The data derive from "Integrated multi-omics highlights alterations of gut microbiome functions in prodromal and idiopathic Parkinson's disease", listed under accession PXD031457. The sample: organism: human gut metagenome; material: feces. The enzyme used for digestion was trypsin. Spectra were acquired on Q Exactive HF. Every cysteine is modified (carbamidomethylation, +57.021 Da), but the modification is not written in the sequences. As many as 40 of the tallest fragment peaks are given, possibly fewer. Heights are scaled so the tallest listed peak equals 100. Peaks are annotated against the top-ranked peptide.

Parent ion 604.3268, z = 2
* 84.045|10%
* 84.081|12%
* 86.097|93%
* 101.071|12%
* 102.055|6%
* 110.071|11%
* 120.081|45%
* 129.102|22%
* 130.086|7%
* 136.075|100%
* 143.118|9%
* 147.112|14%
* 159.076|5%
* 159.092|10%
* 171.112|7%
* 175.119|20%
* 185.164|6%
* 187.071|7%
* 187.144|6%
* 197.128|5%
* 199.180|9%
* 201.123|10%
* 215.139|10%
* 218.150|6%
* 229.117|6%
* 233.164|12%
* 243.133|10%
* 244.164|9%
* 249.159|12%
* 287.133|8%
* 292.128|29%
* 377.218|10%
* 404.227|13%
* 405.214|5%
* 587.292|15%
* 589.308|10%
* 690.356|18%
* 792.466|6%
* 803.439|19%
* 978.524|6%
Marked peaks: 147.112 -> y1; 218.150 -> y2; 404.227 -> y3; 589.308 -> y5; 690.356 -> y6; 803.439 -> y7; 292.128 -> b3; 405.214 -> b4; 129.102 -> y1-H2O; 130.086 -> y1-NH3; 201.123 -> y2-NH3; 101.071 -> a2; 377.218 -> a4; 159.076 -> internal TG; 187.144 -> internal IT-CO; 197.128 -> internal IT-H2O; 215.139 -> internal IT; 287.133 -> internal TGQ; 84.045 -> imm. Q-NH3; 84.081 -> imm. K-NH3; 86.097 -> imm. L/I; 136.075 -> imm. Y; 159.092 -> imm. W
Best hit: AGYIITGQWAK
Match probability: 0.99
Modifications: none
Formula: C57H86N14O15
Theoretical neutral mass: 1206.6397 Da
Cleavages seen: 7 of 10
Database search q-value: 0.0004
Observed mass: 1206.639 Da